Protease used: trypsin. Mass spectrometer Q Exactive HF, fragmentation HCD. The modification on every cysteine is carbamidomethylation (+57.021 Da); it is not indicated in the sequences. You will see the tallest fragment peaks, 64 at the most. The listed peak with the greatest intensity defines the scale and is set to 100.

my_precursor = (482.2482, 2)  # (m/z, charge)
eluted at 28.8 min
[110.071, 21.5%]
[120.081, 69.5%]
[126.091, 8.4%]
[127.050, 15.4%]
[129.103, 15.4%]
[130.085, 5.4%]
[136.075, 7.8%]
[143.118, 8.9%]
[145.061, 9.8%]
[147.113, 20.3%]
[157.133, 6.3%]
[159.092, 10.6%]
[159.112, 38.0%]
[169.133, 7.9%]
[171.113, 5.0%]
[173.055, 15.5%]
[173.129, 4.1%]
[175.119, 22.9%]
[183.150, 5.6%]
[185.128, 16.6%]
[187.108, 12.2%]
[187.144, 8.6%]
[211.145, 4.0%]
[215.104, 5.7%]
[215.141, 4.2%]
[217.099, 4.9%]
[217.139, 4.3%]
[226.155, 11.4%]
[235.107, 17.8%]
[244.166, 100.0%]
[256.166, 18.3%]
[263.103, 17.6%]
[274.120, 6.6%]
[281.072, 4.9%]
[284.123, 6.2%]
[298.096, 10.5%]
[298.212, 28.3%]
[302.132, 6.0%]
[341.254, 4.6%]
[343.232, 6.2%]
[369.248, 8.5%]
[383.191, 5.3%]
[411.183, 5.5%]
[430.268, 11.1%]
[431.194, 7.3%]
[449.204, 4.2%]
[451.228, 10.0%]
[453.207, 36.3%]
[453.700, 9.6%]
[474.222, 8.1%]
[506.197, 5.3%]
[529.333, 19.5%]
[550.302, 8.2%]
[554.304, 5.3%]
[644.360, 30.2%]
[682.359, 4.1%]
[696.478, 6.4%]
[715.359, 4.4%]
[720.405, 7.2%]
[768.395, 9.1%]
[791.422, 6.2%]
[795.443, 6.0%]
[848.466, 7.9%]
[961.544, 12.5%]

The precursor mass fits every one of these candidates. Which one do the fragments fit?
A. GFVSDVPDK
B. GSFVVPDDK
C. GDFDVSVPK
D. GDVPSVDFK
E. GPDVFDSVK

Result: C, GDFDVSVPK.

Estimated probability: 90%
Ion assignments: y1 = 147.113, y2 = 244.166, y3 = 343.232, y4 = 430.268, y5 = 529.333, y6 = 644.360, y7 = 791.422, b2 = 173.055, y1-H2O = 129.103, y1-NH3 = 130.085, y2-H2O = 226.155, y5-H2O++ = 256.166, a2 = 145.061, internal DVS-H2O = 284.123, internal DVS = 302.132, internal FDVS = 449.204, immonium F = 120.081